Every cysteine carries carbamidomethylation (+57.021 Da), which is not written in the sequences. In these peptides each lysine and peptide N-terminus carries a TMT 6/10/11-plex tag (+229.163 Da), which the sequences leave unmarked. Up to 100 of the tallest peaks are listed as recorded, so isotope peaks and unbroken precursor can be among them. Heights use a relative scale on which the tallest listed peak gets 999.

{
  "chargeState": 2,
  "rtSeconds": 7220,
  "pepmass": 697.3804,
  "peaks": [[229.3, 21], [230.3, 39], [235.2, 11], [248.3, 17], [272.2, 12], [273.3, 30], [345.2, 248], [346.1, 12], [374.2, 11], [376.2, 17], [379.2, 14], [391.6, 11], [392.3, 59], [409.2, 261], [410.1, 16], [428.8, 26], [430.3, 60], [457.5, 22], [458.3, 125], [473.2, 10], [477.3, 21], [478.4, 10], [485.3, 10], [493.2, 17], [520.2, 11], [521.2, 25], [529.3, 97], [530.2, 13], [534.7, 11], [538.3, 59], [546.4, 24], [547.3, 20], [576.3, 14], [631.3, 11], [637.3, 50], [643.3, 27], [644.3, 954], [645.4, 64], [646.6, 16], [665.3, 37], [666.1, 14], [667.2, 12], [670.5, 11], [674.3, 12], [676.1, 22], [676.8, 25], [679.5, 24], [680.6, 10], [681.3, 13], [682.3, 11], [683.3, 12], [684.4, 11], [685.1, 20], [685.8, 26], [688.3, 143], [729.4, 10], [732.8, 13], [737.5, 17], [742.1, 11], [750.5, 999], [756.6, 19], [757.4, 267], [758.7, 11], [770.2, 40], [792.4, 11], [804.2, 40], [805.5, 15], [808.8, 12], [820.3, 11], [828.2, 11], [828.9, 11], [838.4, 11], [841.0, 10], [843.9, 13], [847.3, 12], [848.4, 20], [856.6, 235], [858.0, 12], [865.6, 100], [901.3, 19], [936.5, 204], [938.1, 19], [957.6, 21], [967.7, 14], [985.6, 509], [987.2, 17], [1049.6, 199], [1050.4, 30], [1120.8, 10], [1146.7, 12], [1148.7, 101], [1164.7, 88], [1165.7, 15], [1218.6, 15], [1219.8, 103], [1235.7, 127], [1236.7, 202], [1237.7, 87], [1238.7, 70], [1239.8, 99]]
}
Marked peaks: 409.2 y3 | 538.3 y4 | 637.3 y5 | 750.5 y6 | 865.6 y7 | 936.5 y8 | 1049.6 y9 | 345.2 b1 | 458.3 b2 | 529.3 b3 | 644.3 b4 | 757.4 b5 | 856.6 b6 | 985.6 b7 | 1148.7 b8 | 1219.8 b9 | 229.3 y2-NH3 | 392.3 y3-NH3 | 521.2 y4-NH3 | 430.3 a2 | 957.6 a7 | 688.3 precursor-H2O²⁺ | 410.1 y3+i | 530.2 b3+i | 645.4 b4+i
Assignment: DIADLVEYAR [very high]
Mods: only the fixed ones; Chemical formula: C59[13C]4H101N14[15N]O20; Theoretical neutral mass: 1392.7452 Da; Measured neutral mass: 1392.746 Da

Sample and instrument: This sample is of Paratrimastix pyriformis origin. The protease used was trypsin. Mass spectrometer Orbitrap Fusion, fragmentation CID. Expect fragment mass errors of up to 0.5 m/z.